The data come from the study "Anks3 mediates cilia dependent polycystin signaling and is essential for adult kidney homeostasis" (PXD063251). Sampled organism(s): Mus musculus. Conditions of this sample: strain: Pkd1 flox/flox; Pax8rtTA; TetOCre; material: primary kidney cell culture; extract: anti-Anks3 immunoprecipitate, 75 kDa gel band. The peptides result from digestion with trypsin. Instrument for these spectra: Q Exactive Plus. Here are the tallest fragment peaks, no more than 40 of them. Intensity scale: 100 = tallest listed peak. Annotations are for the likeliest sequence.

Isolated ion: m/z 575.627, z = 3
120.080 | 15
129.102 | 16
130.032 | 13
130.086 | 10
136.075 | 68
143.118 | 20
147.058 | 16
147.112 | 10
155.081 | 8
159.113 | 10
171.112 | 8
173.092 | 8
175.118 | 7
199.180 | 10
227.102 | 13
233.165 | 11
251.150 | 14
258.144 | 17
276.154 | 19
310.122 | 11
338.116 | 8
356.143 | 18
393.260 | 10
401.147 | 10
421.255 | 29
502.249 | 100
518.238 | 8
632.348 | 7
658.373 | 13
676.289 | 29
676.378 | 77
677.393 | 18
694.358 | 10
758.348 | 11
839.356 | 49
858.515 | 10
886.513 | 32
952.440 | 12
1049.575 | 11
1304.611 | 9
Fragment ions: y1 +K (147.11); y2 +E (276.15); y4 +PE (502.25); y5 +C(pam) (676.29); y6 +Y (839.36); y7 +L (952.44); y11 (1304.61); b2 +AV (171.11); b4 +LH (421.26); b7 +PTG (676.38); b9 +PL (886.51); b10 +Y (1049.58); y1-H2O (129.10); y1-NH3 (130.09); y2-H2O (258.14); a2 (143.12); a4 (393.26); a9 (858.52); internal GP (155.08); internal PE (227.10); internal LH (251.15); internal YC(pam)-CO (310.12); internal YC(pam) (338.12); internal PEE (356.14); internal C(pam)PE (401.15); imm Y (136.08)
Ranked matches:
* AVLHPTGPLYC(pam)PEEK 90%
Bond coverage: 9 of 14
Species: Mus musculus
Measured neutral mass: 1723.859 Da